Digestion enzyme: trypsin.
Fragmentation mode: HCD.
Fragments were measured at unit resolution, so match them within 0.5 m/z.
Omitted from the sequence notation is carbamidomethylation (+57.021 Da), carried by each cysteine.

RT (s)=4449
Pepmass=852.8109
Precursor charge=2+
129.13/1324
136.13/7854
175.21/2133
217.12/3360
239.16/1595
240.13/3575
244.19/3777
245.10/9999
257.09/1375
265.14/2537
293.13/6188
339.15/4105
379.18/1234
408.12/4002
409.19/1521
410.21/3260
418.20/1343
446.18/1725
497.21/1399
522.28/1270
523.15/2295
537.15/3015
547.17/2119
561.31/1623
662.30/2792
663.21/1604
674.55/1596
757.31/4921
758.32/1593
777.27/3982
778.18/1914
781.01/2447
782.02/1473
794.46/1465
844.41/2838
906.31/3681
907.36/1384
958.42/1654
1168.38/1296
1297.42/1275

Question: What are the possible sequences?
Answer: DEYEFDEDDEQDR
ID confidence: 99%

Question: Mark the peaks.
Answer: b2+ at 245.10, imm. Y at 136.13, b3+ at 408.12, y6+ at 777.27, y7+ at 906.31, a2+ at 217.12, b4+ at 537.15, y5+ at 662.30, y1+ at 175.21, y4+ at 547.17, y6+ isotope at 778.18, b3+ isotope at 409.19, y7+ isotope at 907.36, y3+ at 418.20, y9+ at 1168.38, y10+ at 1297.42